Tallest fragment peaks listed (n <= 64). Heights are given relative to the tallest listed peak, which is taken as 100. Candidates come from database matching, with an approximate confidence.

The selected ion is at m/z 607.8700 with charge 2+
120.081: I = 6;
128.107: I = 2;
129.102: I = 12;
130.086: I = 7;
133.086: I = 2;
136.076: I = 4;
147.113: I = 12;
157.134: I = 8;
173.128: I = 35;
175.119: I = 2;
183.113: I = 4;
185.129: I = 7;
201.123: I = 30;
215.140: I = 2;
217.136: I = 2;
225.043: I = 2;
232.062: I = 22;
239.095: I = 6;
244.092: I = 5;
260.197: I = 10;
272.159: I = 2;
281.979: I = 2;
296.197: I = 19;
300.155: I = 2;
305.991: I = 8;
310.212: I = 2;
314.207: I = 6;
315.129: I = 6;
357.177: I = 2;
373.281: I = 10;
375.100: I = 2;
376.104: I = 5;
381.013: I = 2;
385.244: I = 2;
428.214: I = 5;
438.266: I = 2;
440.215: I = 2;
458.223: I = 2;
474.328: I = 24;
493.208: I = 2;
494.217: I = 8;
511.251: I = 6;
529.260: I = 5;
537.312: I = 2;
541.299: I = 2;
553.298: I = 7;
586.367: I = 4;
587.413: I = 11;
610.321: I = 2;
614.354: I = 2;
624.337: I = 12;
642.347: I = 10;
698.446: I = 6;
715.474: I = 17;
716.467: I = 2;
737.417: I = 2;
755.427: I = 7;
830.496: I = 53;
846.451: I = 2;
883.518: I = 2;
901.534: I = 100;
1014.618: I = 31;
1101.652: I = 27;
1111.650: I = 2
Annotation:
147.11  y1 +K
260.20  y2 +L
373.28  y3 +L
474.33  y4 +T
587.41  y5 +I
715.47  y6 +Q
830.50  y7 +D
901.53  y8 +A
1014.62  y9 +I
1101.65  y10 +S
201.12  b2 +LS
314.21  b3 +I
385.24  b4 +A
129.10  y1-H2O
130.09  y1-NH3
698.45  y6-NH3
883.52  y8-H2O
183.11  b2-H2O
296.20  b3-H2O
610.32  b6-H2O
173.13  a2
157.13  internal IA-CO
185.13  internal IA
215.14  internal IT
244.09  internal DQ
272.16  internal SIA
300.16  internal IAD
315.13  internal ADQ
357.18  internal DQI
428.21  internal IADQ
458.22  internal DQIT
Ranked matches: {"LSIADQITLLK": "99%"}
Mods: none | Chemical formula: C55H99N13O17 | Backbone bonds with an ion: 10 of 10

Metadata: Taxon: Homo sapiens. Dissociation method: HCD.